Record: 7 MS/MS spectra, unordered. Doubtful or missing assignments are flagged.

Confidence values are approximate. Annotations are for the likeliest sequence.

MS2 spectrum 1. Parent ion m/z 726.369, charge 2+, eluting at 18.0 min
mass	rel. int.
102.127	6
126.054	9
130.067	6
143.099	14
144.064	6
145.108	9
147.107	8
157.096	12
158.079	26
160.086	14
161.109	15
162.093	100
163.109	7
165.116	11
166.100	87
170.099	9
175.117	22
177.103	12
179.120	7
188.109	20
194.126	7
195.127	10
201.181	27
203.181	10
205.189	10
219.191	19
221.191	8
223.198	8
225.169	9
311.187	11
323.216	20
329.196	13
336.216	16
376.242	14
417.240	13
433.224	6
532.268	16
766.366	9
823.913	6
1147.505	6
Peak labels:
mz,ion
175.117,y1
532.268,y4
417.240,y3
Likeliest peptide: (itraq8)-AVESNN(deam)DLER
P(correct): 0.35
Other contenders: (itraq8)-AVESNNDLER via the M+1 peak 0.15; (itraq8)-AVESN(deam)NDLER 0.05

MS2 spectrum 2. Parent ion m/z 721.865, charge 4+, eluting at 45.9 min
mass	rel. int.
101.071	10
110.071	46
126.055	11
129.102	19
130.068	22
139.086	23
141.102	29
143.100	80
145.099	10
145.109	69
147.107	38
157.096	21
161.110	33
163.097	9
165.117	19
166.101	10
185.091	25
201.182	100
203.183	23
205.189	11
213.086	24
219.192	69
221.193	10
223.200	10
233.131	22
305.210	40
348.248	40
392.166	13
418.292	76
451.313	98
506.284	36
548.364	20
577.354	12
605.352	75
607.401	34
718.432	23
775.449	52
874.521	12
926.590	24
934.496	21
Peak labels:
mz,ion
451.313,y1
605.352,b4
775.449,b6
110.071,H immonium
305.210,whole tag
506.284,b3
607.401,y3
718.432,b5
934.496,y6
874.521,b7
577.354,a4
Likeliest peptide: (itraq8)-GGSVIGVM(ox)IT(ph)ASHNPEPDN(deam)GVK(itraq8)
P(correct): 0.85
Other contenders: -

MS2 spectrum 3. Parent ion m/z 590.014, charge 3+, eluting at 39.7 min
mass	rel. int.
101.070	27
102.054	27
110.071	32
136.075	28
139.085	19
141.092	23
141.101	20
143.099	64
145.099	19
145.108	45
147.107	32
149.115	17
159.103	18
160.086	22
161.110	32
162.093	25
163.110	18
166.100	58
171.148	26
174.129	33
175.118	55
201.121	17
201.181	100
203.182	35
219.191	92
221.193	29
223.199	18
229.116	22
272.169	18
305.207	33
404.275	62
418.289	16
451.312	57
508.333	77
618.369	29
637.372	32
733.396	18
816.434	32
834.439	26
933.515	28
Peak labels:
mz,ion
508.333,y2
404.275,b1
451.312,y1
305.207,whole tag
637.372,y3
816.434,b5-H2O
618.369,b3
933.515,b6
102.054,E immonium
834.439,b5
733.396,b4
Likeliest peptide: (itraq8)-VVDN(deam)TVVVEGK(itraq8)
P(correct): 0.99
Other contenders: -

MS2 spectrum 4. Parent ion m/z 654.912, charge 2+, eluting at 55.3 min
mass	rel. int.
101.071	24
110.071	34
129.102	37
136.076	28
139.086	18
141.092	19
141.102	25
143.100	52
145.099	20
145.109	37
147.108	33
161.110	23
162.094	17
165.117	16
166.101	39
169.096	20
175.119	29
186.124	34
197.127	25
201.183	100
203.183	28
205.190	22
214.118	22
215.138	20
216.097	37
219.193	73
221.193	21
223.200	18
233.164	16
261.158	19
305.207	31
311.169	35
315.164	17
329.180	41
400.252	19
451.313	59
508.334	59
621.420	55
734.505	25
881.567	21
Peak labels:
mz,ion
451.313,y1
508.334,y2
621.420,y3
329.180,b3
311.169,b3-H2O
197.127,b2-H2O
734.505,y4
881.567,y5
215.138,b2
315.164,int. TNV
Likeliest peptide: LTNVFIIGK(itraq8)
P(correct): 0.99
Other contenders: -

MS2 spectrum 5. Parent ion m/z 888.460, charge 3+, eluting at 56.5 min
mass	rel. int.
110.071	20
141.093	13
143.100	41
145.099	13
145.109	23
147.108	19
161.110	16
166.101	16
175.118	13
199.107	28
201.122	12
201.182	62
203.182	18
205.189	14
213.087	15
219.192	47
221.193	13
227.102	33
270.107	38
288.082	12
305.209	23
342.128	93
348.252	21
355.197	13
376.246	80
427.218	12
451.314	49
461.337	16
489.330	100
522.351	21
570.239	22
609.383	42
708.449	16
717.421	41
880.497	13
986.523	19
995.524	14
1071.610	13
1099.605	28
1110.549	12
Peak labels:
mz,ion
489.330,b2
342.128,int. PED
376.246,b1
451.314,y1
609.383,y3
717.421,b4
270.107,int. PDG
227.102,int. PE
199.107,int. PE-CO
1099.605,b8
305.209,whole tag
570.239,int. PEDID
522.351,y2
348.252,a1
986.523,b7
708.449,y4
461.337,a2
213.087,int. PD
995.524,y7
1071.610,a8
880.497,y6
1110.549,y8
288.082,int. DN(deam)G
Likeliest peptide: (itraq8)-ALPMPDGLPEDIDN(deam)GDVSAK(itraq8)
P(correct): 0.90
Other contenders: -

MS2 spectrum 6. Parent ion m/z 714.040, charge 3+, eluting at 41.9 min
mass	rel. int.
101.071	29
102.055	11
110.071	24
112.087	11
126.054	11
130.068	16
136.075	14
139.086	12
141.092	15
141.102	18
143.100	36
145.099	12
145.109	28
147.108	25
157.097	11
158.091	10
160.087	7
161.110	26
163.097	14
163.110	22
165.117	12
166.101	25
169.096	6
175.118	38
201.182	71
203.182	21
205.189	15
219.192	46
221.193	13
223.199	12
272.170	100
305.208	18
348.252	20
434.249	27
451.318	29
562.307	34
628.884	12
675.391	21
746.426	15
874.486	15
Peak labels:
mz,ion
272.170,y2
175.118,y1
562.307,b2
101.071,Q immonium
434.249,b1
675.391,b3
305.208,whole tag
746.426,b4
874.486,b5
112.087,R-NH3 immonium
102.055,E immonium
158.091,y1-NH3
Likeliest peptide: (itraq8)-EQLAQLNGTATLRS(ph)PR via the M+1 peak
P(correct): 0.75
Other contenders: -

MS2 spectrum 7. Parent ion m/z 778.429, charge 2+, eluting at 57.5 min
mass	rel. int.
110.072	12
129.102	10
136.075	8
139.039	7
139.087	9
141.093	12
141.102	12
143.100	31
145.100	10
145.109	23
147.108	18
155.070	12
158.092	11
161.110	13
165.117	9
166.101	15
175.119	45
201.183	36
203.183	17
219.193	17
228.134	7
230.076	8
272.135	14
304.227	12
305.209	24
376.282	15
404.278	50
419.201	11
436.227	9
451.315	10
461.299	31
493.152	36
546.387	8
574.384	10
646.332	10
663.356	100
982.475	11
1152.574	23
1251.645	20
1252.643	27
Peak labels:
mz,ion
663.356,y5
404.278,b1
175.119,y1
461.299,b2
305.209,whole tag
1152.574,y10
376.282,a1
272.135,y2-NH3
419.201,y3-NH3
982.475,y8
158.092,y1-NH3
646.332,y5-NH3
574.384,b3
436.227,y3
230.076,int. N(deam)N
546.387,a3
228.134,int. NI
Likeliest peptide: (itraq8)-VGIGFN(deam)NIFNR
P(correct): 0.98
Other contenders: -

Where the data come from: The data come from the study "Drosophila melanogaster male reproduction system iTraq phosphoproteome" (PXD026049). Taxonomy: Drosophila melanogaster. Male reproductive systems (testis, accessory gland, ejaculatory duct and bulb) dissected; proteins extracted, digested, iTRAQ-labelled, phosphopeptides enriched with TiO2; LC-MS/MS on Q Exactive HF. Conditions of this sample: material: male reproductive system (testis, accessory gland, ejaculatory duct, ejaculatory bulb); extract: TiO2 phosphopeptide enrichment; mixed conditions: Wolbachia wMel-infected and uninfected males, 3 replicates each. Peptides were generated by digestion with trypsin. Instrument = Q Exactive HF; fragmentation = HCD.